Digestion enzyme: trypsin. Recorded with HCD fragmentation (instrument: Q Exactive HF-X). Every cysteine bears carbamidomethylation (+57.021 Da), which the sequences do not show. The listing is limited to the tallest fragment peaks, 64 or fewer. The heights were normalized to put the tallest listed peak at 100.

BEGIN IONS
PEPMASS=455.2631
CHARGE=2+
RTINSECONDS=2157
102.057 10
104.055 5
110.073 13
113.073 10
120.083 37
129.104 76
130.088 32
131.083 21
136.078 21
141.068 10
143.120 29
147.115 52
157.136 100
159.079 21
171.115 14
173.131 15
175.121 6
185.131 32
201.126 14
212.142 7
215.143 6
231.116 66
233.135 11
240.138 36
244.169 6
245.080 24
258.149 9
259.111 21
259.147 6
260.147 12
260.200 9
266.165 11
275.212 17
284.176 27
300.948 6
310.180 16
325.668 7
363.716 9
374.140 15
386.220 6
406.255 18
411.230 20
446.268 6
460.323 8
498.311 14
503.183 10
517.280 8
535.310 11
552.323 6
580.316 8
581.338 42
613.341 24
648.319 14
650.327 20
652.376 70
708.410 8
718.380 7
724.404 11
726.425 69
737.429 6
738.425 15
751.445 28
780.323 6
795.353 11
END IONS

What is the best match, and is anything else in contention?
1. GTVAGITYK 99%

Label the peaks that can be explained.
129.104 is y1-H2O, 130.088 is y1-NH3, 131.083 is a2, 136.078 is Imm-Y, 141.068 is b2-H2O, 147.115 is y1, 159.079 is b2, 240.138 is b3-H2O, 258.149 is b3, 310.180 is y2, 411.230 is y3, 581.338 is y5, 652.376 is y6, 751.445 is y7

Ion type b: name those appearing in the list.
b2 and b3.

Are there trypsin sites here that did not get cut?
Count: 0.